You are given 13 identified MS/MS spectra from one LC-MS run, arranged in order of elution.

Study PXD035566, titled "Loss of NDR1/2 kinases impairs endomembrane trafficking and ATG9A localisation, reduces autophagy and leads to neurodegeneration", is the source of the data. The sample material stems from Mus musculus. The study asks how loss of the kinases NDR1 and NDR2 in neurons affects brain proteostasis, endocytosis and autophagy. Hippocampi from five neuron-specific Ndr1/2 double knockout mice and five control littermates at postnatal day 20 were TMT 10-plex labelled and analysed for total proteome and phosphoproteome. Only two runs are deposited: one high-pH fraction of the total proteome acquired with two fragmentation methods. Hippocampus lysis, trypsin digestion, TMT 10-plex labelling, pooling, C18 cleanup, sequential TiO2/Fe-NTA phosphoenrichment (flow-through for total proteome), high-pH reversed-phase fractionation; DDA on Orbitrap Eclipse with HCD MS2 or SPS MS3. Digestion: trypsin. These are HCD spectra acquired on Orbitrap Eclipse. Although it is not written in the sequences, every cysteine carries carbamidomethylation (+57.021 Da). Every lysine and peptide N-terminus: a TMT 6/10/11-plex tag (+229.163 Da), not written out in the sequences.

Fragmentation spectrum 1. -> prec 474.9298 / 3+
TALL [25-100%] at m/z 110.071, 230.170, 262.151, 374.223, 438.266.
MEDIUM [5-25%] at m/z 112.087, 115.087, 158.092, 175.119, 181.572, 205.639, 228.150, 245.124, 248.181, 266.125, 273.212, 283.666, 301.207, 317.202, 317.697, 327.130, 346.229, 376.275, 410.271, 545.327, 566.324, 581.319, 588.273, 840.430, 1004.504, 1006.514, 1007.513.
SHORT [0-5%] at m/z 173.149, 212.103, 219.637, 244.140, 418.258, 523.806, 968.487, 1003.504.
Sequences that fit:
#1 AHQLRPNDSR | 99%
Mass error: -1.0 ppm | Intensity explained: 71% | Measured neutral mass: 1421.768 Da
What each peak is: 110.07 is imm(H), 112.09 is imm(R-NH3), 158.09 is y1-NH3, 175.12 is y1, 212.10 is internal PN, 219.64 is b2^2, 230.17 is intact tag, 244.14 is y2-H2O, 245.12 is y2-NH3, 262.15 is y2, 266.13 is internal HQ, 273.21 is a1, 283.67 is b3^2, 301.21 is b1, 327.13 is internal PND, 410.27 is a2, 418.26 is b5^2, 438.27 is b2, 523.81 is b7^2, 566.32 is b3, 581.32 is b8^2, 588.27 is y5, 840.43 is y7-NH3, 968.49 is y8-NH3

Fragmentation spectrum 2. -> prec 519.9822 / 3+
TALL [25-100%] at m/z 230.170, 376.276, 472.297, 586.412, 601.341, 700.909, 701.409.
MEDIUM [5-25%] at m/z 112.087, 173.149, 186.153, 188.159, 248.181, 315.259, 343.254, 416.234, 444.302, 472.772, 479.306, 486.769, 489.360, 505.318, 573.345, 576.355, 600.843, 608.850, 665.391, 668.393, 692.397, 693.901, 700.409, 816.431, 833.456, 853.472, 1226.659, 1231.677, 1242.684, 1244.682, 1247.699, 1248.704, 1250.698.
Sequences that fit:
#1 IEETNRPLK | 99%
Mass error: -2.8 ppm | Intensity explained: 55% | Measured neutral mass: 1556.925 Da
What each peak is: 112.09 is imm(R-NH3), 230.17 is intact tag, 315.26 is a1, 343.25 is b1, 376.28 is y1, 444.30 is a2, 472.30 is b2, 479.31 is y6^2, 486.77 is b6^2, 489.36 is y2, 573.35 is a3, 586.41 is y3, 601.34 is b3, 816.43 is b5

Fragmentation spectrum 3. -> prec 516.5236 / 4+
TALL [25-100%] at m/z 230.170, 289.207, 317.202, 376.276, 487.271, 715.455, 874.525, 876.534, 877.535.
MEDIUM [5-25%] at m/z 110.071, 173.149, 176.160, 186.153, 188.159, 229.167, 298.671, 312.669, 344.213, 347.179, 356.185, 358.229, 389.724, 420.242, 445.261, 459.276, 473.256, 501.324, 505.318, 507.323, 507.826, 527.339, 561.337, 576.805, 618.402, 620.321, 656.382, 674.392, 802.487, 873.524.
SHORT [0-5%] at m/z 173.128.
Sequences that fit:
#1 QEHSISPTDFCRK | 99%
Mass error: -0.9 ppm | Intensity explained: 35% | Measured neutral mass: 2062.065 Da
What each peak is: 110.07 is imm(H), 230.17 is intact tag, 312.67 is b3^2, 347.18 is b4-H2O^2, 356.19 is b4^2, 358.23 is b1, 376.28 is y1, 420.24 is y4^2, 459.28 is a2, 487.27 is b2, 576.81 is y7^2, 620.32 is y8^2, 674.39 is y3-H2O

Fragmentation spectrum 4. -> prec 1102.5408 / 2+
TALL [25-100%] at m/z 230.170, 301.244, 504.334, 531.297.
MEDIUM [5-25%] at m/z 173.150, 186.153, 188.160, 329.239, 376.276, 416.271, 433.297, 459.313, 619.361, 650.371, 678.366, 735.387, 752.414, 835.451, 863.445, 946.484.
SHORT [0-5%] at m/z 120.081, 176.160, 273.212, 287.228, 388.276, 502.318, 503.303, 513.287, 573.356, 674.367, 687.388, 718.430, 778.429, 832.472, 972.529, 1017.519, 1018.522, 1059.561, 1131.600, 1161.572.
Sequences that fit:
#1 VSDFGQM(ox)ASGM(ox)NVDAGK | 99%
Mass error: +0.7 ppm | Intensity explained: 87% | Measured neutral mass: 2203.067 Da
What each peak is: 120.08 is imm(F), 230.17 is intact tag, 301.24 is a1, 329.24 is b1, 376.28 is y1, 388.28 is a2, 416.27 is b2, 433.30 is y2, 503.30 is a3, 504.33 is y3, 513.29 is b3-H2O, 531.30 is b3, 619.36 is y4, 650.37 is a4, 678.37 is b4, 718.43 is y5, 735.39 is b5, 832.47 is y6, 835.45 is a6, 863.45 is b6, 946.48 is b7-CH4SO, 972.53 is y8-CH4SO, 1017.52 is b8-CH4SO, 1018.52 is y8-H2O, 1059.56 is y9-CH4SO, 1161.57 is b10-CH4SO

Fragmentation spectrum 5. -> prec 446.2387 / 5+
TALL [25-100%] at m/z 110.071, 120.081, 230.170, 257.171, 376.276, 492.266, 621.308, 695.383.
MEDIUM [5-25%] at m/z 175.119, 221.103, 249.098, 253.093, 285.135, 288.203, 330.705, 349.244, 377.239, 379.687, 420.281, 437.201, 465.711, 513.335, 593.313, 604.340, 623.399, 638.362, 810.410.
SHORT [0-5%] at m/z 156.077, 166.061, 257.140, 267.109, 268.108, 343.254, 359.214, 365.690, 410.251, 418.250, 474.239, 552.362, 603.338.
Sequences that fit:
#1 FDEHDGPVRGIDFHK | 99%
Mass error: -0.7 ppm | Intensity explained: 79% | Measured neutral mass: 2226.157 Da
What each peak is: 110.07 is imm(H), 120.08 is imm(F), 230.17 is intact tag, 249.10 is internal EH-H2O, 253.09 is internal HD, 257.14 is internal FH-CO, 257.17 is y2^2, 267.11 is internal EH, 285.14 is internal FH, 330.71 is y3^2, 349.24 is a1, 376.28 is y1, 377.24 is b1, 379.69 is b4^2, 410.25 is internal GPVR, 437.20 is b5^2, 465.71 is b6^2, 492.27 is b2, 513.34 is y2, 593.31 is a3, 621.31 is b3, 638.36 is internal PVRGID

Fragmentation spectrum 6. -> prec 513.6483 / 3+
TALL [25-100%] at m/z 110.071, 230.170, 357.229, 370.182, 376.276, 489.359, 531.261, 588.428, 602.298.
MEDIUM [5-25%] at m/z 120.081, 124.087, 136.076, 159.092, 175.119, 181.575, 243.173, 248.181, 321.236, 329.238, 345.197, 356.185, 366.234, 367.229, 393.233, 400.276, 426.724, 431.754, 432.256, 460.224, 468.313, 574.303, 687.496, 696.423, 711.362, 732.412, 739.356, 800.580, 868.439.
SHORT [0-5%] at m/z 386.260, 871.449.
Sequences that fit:
#1 DDAAHLVVLK | 99%
Mass error: -0.2 ppm | Intensity explained: 71% | Measured neutral mass: 1537.923 Da
What each peak is: 110.07 is imm(H), 230.17 is intact tag, 345.20 is b1, 370.18 is b5^2, 376.28 is y1, 426.72 is b6^2, 460.22 is b2, 489.36 is y2, 531.26 is b3, 574.30 is a4, 588.43 is y3, 602.30 is b4, 687.50 is y4, 711.36 is a5, 739.36 is b5, 800.58 is y5

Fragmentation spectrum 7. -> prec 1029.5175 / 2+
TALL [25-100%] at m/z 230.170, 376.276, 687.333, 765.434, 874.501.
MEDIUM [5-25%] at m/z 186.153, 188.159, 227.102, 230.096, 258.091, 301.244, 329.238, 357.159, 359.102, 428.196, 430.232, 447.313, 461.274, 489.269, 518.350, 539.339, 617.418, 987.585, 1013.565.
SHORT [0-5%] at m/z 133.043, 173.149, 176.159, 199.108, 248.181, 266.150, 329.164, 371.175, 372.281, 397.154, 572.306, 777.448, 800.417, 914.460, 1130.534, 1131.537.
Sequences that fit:
#1 VCM(ox)DLNDTVPEYK | 90%
Mass error: -0.5 ppm | Intensity explained: 55% | Measured neutral mass: 2057.020 Da
What each peak is: 133.04 is imm(C(cam)), 230.17 is intact tag, 301.24 is a1, 329.24 is b1, 376.28 is y1, 461.27 is a2, 489.27 is b2, 539.34 is y2, 572.31 is b3-CH4SO, 687.33 is b4-CH4SO, 765.43 is y4, 800.42 is b5-CH4SO, 914.46 is b6-CH4SO, 1130.53 is b8-CH4SO, 1131.54 is b8-CH4SO iso1

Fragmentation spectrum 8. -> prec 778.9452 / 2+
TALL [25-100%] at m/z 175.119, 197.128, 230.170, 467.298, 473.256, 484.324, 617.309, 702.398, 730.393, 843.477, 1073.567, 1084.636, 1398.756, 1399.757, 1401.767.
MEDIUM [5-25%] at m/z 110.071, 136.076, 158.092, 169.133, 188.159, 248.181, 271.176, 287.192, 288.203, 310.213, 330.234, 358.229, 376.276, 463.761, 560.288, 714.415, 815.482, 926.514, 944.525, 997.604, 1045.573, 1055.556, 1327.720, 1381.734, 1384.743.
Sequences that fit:
#1 GADSGLLTEPVIR | 99%
Mass error: -0.9 ppm | Intensity explained: 80% | Measured neutral mass: 1555.876 Da
What each peak is: 158.09 is y1-NH3, 169.13 is internal PV-CO, 175.12 is y1, 197.13 is internal PV, 230.17 is intact tag, 271.18 is y2-NH3, 287.19 is b1, 288.20 is y2, 310.21 is internal PVI, 330.23 is a2, 358.23 is b2, 467.30 is y4-NH3, 473.26 is b3, 484.32 is y4, 560.29 is b4, 617.31 is b5, 702.40 is a6, 714.42 is y6, 730.39 is b6, 815.48 is a7, 843.48 is b7, 926.51 is b8-H2O, 944.53 is b8, 997.60 is y9, 1045.57 is a9, 1055.56 is b9-H2O, 1073.57 is b9, 1084.64 is y10

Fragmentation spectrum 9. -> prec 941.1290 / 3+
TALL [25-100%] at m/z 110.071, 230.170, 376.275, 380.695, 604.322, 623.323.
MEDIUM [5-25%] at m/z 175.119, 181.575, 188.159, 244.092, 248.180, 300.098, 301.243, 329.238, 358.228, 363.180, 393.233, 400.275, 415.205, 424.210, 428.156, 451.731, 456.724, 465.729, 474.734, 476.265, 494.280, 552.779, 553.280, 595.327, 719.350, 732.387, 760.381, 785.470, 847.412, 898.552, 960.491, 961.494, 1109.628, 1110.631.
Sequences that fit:
#1 YTEHSTVGLAQQW(ox)DQLDQLGMR | 99%
Mass error: -1.8 ppm | Intensity explained: 76% | Measured neutral mass: 2820.365 Da
What each peak is: 110.07 is imm(H), 175.12 is y1, 230.17 is intact tag, 244.09 is internal DQ, 363.18 is y3, 380.70 is b4^2, 393.23 is b1, 415.21 is b5-H2O^2, 424.21 is b5^2, 465.73 is b6-H2O^2, 474.73 is b6^2, 476.27 is y4, 494.28 is b2, 552.78 is b8^2, 553.28 is b8^2 iso1, 595.33 is a3, 604.32 is y5, 623.32 is b3, 719.35 is y6, 732.39 is a4, 760.38 is b4, 847.41 is b5, 960.49 is y8, 961.49 is y8 iso1

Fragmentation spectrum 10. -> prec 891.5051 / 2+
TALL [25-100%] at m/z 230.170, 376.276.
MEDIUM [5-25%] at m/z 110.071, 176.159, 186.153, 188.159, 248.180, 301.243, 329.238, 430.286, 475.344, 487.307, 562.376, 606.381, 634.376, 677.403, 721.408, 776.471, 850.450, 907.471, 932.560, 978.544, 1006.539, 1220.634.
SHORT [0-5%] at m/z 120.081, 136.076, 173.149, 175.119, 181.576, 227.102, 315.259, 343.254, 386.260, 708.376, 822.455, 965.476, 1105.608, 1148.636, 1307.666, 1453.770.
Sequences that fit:
#1 VTGFSEGVVDSVK | 99%
Mass error: -1.1 ppm | Intensity explained: 84% | Measured neutral mass: 1780.996 Da
What each peak is: 120.08 is imm(F), 230.17 is intact tag, 301.24 is a1, 329.24 is b1, 376.28 is y1, 430.29 is b2, 475.34 is y2, 487.31 is b3, 562.38 is y3, 606.38 is a4, 634.38 is b4, 677.40 is y4, 721.41 is b5, 776.47 is y5, 822.46 is a6, 850.45 is b6, 907.47 is b7, 932.56 is y7, 978.54 is a8, 1006.54 is b8, 1105.61 is b9, 1148.64 is y9, 1220.63 is b10, 1307.67 is b11, 1453.77 is y12

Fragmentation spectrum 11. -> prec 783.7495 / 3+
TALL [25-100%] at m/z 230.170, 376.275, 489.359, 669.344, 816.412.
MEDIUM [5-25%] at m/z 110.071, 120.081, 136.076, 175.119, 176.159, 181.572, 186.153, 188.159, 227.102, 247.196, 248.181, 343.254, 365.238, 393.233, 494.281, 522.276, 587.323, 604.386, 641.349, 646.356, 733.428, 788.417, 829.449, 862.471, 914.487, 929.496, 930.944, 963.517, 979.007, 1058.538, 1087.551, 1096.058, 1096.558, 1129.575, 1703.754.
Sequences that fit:
#1 YEFFLEATRTEEDLK | 99%
Mass error: -1.7 ppm | Intensity explained: 74% | Measured neutral mass: 2348.227 Da
What each peak is: 120.08 is imm(F), 136.08 is imm(Y), 230.17 is intact tag, 365.24 is a1, 376.28 is y1, 393.23 is b1, 489.36 is y2, 494.28 is a2, 522.28 is b2, 604.39 is y3, 641.35 is a3, 646.36 is y9^2, 669.34 is b3, 733.43 is y4, 788.42 is a4, 816.41 is b4, 862.47 is y5, 914.49 is y13^2, 929.50 is b5, 930.94 is b13^2, 963.52 is y6, 979.01 is y14^2, 1058.54 is b6, 1129.58 is b7

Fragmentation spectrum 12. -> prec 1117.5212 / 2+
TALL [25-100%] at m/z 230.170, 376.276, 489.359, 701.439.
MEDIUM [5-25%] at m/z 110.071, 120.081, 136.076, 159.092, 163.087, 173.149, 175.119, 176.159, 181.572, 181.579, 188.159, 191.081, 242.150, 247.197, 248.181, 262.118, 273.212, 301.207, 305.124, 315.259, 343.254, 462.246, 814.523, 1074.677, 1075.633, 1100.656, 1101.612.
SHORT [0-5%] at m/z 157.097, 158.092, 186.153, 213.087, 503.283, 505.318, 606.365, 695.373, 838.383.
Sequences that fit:
#1 ICGYTQDLTDNFDWTR | 90%
Mass error: -1.5 ppm | Intensity explained: 36% | Measured neutral mass: 2233.028 Da
What each peak is: 120.08 is imm(F), 136.08 is imm(Y), 158.09 is y1-NH3, 159.09 is imm(W), 175.12 is y1, 230.17 is intact tag, 315.26 is a1, 343.25 is b1, 462.25 is y3, 503.28 is b2, 838.38 is y6

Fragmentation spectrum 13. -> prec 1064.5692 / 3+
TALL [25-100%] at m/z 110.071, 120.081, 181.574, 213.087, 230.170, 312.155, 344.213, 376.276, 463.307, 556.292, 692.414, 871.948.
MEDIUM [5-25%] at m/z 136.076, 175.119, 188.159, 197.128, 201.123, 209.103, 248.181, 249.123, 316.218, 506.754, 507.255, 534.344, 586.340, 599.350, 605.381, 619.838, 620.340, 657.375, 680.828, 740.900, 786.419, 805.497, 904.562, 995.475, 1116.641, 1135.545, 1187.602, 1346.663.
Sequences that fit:
#1 NPDQRGDLLIEFDVSFPDVISAASK | 99%
Mass error: -1.8 ppm | Intensity explained: 70% | Measured neutral mass: 3190.686 Da
What each peak is: 120.08 is imm(F), 201.12 is internal IS, 213.09 is internal PD, 230.17 is intact tag, 312.16 is internal PDV, 316.22 is a1, 344.21 is b1, 376.28 is y1, 463.31 is y2, 506.75 is b7^2, 507.26 is b7^2 iso1, 534.34 is y3, 556.29 is b3, 605.38 is y4, 619.84 is b9^2, 620.34 is b9^2 iso1, 692.41 is y5, 740.90 is b11^2, 805.50 is y6, 871.95 is b13^2, 904.56 is y7, 995.48 is b7-NH3, 1116.64 is y9